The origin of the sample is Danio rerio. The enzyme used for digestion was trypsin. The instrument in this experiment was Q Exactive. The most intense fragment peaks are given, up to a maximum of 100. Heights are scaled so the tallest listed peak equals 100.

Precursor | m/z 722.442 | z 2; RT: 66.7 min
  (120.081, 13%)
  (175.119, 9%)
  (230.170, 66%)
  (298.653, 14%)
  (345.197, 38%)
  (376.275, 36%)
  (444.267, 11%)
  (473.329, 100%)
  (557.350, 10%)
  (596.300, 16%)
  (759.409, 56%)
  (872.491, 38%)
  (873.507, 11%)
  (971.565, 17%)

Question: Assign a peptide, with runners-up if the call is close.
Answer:
#1 (+229.16)-DVLSDLVPK(+229.16), 99%

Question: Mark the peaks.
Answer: cleaved tag at 230.17; b1 at 345.20; y1 at 376.28; b2 at 444.27; y2 at 473.33; b3 at 557.35; b5 at 759.41; b6 at 872.49; b7 at 971.57

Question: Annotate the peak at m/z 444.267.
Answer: The peak at m/z 444.267 is assigned to b2, which represents the first 2 residues (DV), charge 1+.

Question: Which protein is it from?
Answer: Citrate synthase, mitochondrial (cs, Q7ZVY5), residues 37 to 45.